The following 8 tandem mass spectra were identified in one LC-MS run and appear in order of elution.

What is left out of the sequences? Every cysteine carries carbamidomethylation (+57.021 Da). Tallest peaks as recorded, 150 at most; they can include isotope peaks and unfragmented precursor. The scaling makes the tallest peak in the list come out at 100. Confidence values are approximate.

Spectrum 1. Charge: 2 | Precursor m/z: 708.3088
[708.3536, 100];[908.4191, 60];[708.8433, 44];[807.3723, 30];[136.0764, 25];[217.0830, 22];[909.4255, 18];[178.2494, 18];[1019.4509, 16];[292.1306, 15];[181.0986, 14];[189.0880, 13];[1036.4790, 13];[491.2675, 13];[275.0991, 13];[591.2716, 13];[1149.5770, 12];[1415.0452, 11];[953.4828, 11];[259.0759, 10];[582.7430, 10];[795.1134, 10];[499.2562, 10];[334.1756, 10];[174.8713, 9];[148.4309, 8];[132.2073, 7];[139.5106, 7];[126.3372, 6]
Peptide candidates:
1. SEYQTSNDACIK, probability 0.90
Calculated monoisotopic mass: 1414.6035 Da
Precursor error: -0.3 ppm
Cleavages seen: 5 of 11
Order not fixed by the main ion series: S1-E2, S6-D8, A9-K12
Fragment assignments: 491.2675 -> y4, 807.3723 -> y7, 908.4191 -> y8, 1036.4790 -> y9, 217.0830 -> b2, 1019.4509 -> y9-NH3, 591.2716 -> y10-H2O++, 189.0880 -> a2, 292.1306 -> int YQ, 136.0764 -> imm Y, 909.4255 -> y8 isotope

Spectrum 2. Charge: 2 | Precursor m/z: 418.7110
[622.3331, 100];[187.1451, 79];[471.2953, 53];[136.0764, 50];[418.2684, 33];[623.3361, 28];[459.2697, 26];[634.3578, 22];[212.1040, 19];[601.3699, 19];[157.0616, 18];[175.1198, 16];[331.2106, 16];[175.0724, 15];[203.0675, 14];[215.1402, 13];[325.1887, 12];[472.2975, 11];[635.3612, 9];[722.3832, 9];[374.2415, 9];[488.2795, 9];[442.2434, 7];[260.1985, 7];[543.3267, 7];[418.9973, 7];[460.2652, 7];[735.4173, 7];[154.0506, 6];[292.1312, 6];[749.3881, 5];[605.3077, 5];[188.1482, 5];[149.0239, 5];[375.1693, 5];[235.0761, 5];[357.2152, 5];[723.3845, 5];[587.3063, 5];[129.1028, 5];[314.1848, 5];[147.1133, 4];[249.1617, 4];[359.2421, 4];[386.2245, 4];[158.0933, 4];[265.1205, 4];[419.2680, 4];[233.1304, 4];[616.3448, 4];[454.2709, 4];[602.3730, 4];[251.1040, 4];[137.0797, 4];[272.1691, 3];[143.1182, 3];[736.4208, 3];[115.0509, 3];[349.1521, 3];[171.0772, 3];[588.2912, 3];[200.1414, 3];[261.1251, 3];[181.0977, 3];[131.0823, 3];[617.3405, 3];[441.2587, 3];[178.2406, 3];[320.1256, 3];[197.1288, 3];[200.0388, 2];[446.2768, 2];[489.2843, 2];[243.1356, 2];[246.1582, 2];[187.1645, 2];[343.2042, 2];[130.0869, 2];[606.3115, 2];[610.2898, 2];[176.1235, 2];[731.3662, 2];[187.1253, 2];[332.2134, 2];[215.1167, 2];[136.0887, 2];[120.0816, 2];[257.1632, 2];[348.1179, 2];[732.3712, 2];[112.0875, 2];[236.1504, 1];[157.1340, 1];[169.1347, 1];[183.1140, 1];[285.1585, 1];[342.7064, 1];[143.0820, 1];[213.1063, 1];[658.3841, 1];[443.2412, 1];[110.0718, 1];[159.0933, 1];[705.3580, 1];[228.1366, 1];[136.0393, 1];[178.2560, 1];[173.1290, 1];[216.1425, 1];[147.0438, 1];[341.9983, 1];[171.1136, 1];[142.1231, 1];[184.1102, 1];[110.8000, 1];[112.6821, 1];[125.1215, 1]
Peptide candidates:
1. SDYPNLK, probability 0.99
Calculated monoisotopic mass: 835.4076 Da
Precursor error: -0.2 ppm
Cleavages seen: 6 of 6
Order not fixed by the main ion series: none
Fragment assignments: 147.1133 -> y1, 260.1985 -> y2, 374.2415 -> y3, 471.2953 -> y4, 236.1504 -> y4++, 634.3578 -> y5, 749.3881 -> y6, 203.0675 -> b2, 129.1028 -> y1-H2O, 130.0869 -> y1-NH3, 357.2152 -> y3-NH3, 454.2709 -> y4-NH3, 348.1179 -> b3-H2O, 175.0724 -> a2, 325.1887 -> int PNL, 375.1693 -> int YPN, 136.0764 -> imm Y, 137.0797 -> imm Y isotope, 472.2975 -> y4 isotope, 635.3612 -> y5 isotope

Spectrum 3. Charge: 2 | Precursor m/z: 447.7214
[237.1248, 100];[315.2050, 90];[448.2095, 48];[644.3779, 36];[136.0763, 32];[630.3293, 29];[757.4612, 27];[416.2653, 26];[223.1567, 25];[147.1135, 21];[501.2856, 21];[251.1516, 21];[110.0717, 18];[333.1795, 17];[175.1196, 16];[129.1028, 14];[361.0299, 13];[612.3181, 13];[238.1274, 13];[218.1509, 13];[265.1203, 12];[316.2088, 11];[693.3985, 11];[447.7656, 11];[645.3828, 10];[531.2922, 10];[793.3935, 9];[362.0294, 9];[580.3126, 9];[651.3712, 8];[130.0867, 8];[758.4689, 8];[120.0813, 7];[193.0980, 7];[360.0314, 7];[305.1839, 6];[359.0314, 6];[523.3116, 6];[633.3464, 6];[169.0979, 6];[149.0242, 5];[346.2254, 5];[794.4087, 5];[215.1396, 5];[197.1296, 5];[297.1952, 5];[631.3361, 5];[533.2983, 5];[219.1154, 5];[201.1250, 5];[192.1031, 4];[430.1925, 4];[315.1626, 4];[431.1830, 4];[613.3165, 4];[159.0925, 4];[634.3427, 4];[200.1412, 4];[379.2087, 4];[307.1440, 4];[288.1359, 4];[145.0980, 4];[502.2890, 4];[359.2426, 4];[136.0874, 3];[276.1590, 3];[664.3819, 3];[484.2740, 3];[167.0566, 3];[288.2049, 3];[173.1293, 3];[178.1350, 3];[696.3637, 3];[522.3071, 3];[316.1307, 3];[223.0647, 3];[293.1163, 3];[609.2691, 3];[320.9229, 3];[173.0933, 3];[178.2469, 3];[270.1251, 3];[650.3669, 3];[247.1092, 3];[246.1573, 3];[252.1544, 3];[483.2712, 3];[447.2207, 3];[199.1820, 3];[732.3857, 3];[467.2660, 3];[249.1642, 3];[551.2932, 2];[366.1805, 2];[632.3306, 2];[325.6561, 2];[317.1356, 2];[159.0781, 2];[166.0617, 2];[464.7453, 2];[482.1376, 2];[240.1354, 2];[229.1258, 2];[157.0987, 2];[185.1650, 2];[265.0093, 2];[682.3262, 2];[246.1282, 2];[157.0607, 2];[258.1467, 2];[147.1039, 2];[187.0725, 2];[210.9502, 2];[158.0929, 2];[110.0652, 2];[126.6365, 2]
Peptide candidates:
1. TYEWPAK, probability 0.99
Calculated monoisotopic mass: 893.4283 Da
Precursor error: -0.1 ppm
Cleavages seen: 6 of 6
Order not fixed by the main ion series: none
Fragment assignments: 147.1135 -> y1, 218.1509 -> y2, 315.2050 -> y3, 501.2856 -> y4, 630.3293 -> y5, 793.3935 -> y6, 265.1203 -> b2, 129.1028 -> y1-H2O, 130.0867 -> y1-NH3, 200.1412 -> y2-H2O, 201.1250 -> y2-NH3, 297.1952 -> y3-H2O, 483.2712 -> y4-H2O, 612.3181 -> y5-H2O, 247.1092 -> b2-H2O, 237.1248 -> a2, 169.0979 -> int PA, 288.1359 -> int EW-CO, 293.1163 -> int YE, 316.1307 -> int EW, 136.0763 -> imm Y, 159.0925 -> imm W, 238.1274 -> a2 isotope, 316.2088 -> y3 isotope, 502.2890 -> y4 isotope, 613.3165 -> y5-H2O isotope, 631.3361 -> y5 isotope
Likely co-fragmented peptide: HLIDGIAR (2+), giving 175.1196 -> y1, 246.1573 -> y2, 251.1516 -> b2, 359.2426 -> y3, 416.2653 -> y4, 531.2922 -> y5, 644.3779 -> y6, 757.4612 -> y7

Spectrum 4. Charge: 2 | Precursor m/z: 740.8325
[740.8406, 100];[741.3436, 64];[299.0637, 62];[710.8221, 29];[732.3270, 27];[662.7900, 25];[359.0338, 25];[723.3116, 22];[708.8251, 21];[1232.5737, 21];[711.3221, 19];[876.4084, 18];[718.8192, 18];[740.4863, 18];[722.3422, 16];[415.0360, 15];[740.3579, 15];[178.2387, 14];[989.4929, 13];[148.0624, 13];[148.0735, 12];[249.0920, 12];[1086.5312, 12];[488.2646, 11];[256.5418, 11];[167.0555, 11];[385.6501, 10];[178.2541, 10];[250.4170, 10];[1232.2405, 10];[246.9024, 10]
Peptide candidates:
1. TM(ox)NELSGDLEAER, probability 0.90
Calculated monoisotopic mass: 1479.6511 Da
Precursor error: -0.5 ppm
Cleavages seen: 3 of 12
Order not fixed by the main ion series: T1-M2, N3-E4, S6-R13
Fragment assignments: 876.4084 -> y8, 989.4929 -> y9, 1232.5737 -> y11, 249.0920 -> b2, 732.3270 -> precursor-NH3++

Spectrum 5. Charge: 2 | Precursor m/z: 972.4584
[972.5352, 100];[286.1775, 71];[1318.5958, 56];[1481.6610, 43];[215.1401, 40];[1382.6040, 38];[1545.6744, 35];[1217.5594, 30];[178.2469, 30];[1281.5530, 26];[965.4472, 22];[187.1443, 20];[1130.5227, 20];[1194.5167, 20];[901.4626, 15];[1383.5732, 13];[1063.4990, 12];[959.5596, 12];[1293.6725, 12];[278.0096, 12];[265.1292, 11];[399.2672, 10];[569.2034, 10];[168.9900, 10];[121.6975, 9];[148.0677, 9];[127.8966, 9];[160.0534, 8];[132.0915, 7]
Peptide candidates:
1. TLAIYTSGGDSQGM(ox)NSAVR, probability 0.90
Calculated monoisotopic mass: 1942.9055 Da
Precursor error: -1.6 ppm
Cleavages seen: 7 of 18
Order not fixed by the main ion series: T1-L2, G8-D10, S11-R19
Fragment assignments: 965.4472 -> y9, 1194.5167 -> y12, 1281.5530 -> y13, 1382.6040 -> y14, 1545.6744 -> y15, 215.1401 -> b2, 286.1775 -> b3, 399.2672 -> b4, 1130.5227 -> y12-CH4SO, 1217.5594 -> y13-CH4SO, 1318.5958 -> y14-CH4SO, 1481.6610 -> y15-CH4SO, 187.1443 -> a2

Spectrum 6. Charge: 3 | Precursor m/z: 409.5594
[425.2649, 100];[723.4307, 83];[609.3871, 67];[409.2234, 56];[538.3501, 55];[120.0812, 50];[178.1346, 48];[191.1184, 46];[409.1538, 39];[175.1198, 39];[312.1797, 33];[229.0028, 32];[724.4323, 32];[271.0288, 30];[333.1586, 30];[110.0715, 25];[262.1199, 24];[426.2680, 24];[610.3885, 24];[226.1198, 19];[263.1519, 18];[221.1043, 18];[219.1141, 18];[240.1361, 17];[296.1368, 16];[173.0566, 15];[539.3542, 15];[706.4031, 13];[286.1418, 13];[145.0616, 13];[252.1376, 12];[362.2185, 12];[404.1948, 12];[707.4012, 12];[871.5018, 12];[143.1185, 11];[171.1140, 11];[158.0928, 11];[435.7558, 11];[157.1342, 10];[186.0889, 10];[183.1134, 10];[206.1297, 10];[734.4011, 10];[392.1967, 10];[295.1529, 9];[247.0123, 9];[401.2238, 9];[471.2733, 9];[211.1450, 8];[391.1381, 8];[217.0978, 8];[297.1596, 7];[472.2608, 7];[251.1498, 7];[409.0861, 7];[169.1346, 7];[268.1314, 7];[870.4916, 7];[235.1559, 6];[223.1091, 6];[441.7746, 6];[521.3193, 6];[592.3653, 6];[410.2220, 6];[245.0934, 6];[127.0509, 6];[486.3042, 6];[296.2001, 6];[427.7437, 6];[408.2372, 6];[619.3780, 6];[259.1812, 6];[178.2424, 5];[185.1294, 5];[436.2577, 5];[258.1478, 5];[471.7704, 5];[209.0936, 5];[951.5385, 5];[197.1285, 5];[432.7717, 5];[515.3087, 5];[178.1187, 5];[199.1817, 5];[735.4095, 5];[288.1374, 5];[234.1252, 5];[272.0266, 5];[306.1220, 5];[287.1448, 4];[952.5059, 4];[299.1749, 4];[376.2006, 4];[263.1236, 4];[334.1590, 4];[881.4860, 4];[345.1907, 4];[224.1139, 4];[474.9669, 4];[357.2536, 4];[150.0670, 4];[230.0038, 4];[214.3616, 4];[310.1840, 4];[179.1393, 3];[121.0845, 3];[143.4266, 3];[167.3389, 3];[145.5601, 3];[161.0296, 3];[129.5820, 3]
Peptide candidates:
1. DGLAFNAILHR, probability 0.90
2. DGLAFNAIIHR, probability 0.10
Calculated monoisotopic mass: 1225.6568 Da
Precursor error: -0.3 ppm
Cleavages seen: 9 of 10
Order not fixed by the main ion series: D1-G2
Fragment assignments, taking the likeliest candidate: 175.1198 -> y1, 312.1797 -> y2, 425.2649 -> y3, 538.3501 -> y4, 609.3871 -> y5, 723.4307 -> y6, 362.2185 -> y6++, 435.7558 -> y7++, 471.2733 -> y8++, 173.0566 -> b2, 286.1418 -> b3, 158.0928 -> y1-NH3, 295.1529 -> y2-NH3, 521.3193 -> y4-NH3, 592.3653 -> y5-NH3, 706.4031 -> y6-NH3, 268.1314 -> b3-H2O, 145.0616 -> a2, 258.1478 -> a3, 143.1185 -> int GL-CO, 157.1342 -> int LA-CO, 171.1140 -> int GL, 185.1294 -> int LA, 186.0889 -> int NA, 191.1184 -> int AF-CO, 219.1141 -> int AF, 234.1252 -> int FN-CO, 251.1498 -> int LH, 262.1199 -> int FN, 299.1749 -> int NAI, 333.1586 -> int AFN, 404.1948 -> int AFNA, 110.0715 -> imm H, 120.0812 -> imm F, 121.0845 -> imm F isotope, 263.1236 -> int FN isotope, 287.1448 -> b3 isotope, 334.1590 -> int AFN isotope, 426.2680 -> y3 isotope, 436.2577 -> y7++ isotope, 471.7704 -> y8++ isotope, 539.3542 -> y4 isotope, 610.3885 -> y5 isotope, 707.4012 -> y6-NH3 isotope, 724.4323 -> y6 isotope

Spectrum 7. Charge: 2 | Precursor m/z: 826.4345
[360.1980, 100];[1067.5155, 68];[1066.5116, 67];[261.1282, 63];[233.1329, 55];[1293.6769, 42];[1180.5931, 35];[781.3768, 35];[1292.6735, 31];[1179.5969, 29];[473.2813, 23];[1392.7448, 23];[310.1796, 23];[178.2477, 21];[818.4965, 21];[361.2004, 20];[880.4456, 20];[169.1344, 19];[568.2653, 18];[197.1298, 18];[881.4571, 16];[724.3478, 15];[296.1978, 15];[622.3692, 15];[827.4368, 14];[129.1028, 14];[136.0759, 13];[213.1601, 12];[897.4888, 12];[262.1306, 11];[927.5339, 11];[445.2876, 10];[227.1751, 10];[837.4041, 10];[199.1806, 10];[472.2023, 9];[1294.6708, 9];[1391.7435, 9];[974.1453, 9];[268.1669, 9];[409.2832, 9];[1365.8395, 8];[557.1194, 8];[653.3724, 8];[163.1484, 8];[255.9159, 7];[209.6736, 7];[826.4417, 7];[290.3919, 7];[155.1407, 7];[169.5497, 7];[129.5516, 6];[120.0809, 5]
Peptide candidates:
1. M(ox)IVLLGEVGGVEEYK, probability 0.99
Calculated monoisotopic mass: 1650.8539 Da
Precursor error: +0.4 ppm
Cleavages seen: 9 of 14
Order not fixed by the main ion series: M1-I2, G6-E7, G10-V11, Y14-K15
Fragment assignments: 310.1796 -> y2, 568.2653 -> y4, 724.3478 -> y6, 781.3768 -> y7, 880.4456 -> y8, 1066.5116 -> y10, 1179.5969 -> y11, 1292.6735 -> y12, 1391.7435 -> y13, 261.1282 -> b2, 360.1980 -> b3, 473.2813 -> b4, 129.1028 -> y1-H2O, 197.1298 -> b2-CH4SO, 296.1978 -> b3-CH4SO, 409.2832 -> b4-CH4SO, 233.1329 -> a2, 445.2876 -> a4, 826.4417 -> precursor++, 199.1806 -> int LL-CO, 213.1601 -> int IV, 227.1751 -> int LL, 136.0759 -> imm Y, 262.1306 -> b2 isotope, 361.2004 -> b3 isotope, 1067.5155 -> y10 isotope, 1180.5931 -> y11 isotope, 1293.6769 -> y12 isotope, 1294.6708 -> y12 2nd isotope

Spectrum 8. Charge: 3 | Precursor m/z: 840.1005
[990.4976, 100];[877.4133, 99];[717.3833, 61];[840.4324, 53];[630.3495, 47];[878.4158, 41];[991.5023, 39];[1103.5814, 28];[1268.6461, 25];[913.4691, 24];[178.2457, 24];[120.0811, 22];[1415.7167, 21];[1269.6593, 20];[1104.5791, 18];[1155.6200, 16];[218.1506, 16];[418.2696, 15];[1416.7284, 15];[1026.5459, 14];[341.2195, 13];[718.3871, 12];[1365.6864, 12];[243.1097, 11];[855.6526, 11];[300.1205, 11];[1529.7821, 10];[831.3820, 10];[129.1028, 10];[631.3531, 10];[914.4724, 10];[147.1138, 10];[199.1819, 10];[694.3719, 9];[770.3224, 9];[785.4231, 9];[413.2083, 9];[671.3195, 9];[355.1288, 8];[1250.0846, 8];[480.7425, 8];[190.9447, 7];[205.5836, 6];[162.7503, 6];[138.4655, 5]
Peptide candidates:
1. LKGIEENELQGGFIICSPDSLAK, probability 0.99
Calculated monoisotopic mass: 2517.2785 Da
Precursor error: +0.5 ppm
Cleavages seen: 11 of 22
Order not fixed by the main ion series: L1-E8, Q10-G12, P18-D19, S20-L21
Fragment assignments: 147.1138 -> y1, 218.1506 -> y2, 418.2696 -> y4, 630.3495 -> y6, 717.3833 -> y7, 877.4133 -> y8, 990.4976 -> y9, 1103.5814 -> y10, 913.4691 -> b8, 1026.5459 -> b9, 1268.6461 -> b12, 1415.7167 -> b13, 129.1028 -> y1-H2O, 243.1097 -> int QGG, 300.1205 -> int SPD, 413.2083 -> int PDSL, 120.0811 -> imm F, 631.3531 -> y6 isotope, 718.3871 -> y7 isotope, 878.4158 -> y8 isotope, 914.4724 -> b8 isotope, 991.5023 -> y9 isotope, 1104.5791 -> y10 isotope, 1269.6593 -> b12 isotope, 1416.7284 -> b13 isotope

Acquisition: Source species: Caenorhabditis elegans. The study asks how two protective Pseudomonas isolates from the natural C. elegans microbiota change the host proteome. Wild-type worms were raised on peptone-free medium plates with lawns of P. lurida MYb11, P. fluorescens MYb115 or the control E. coli OP50, and were harvested as young adults, with four biological replicates per diet. Sample details: material: whole body; genotype: wild type; treatment: Pseudomonas lurida MYb11; time: 12 h post L4 (young adult); medium: peptone-free medium plates. Digestion protease: trypsin. Note that the data were acquired on Orbitrap Fusion Lumos with HCD fragmentation.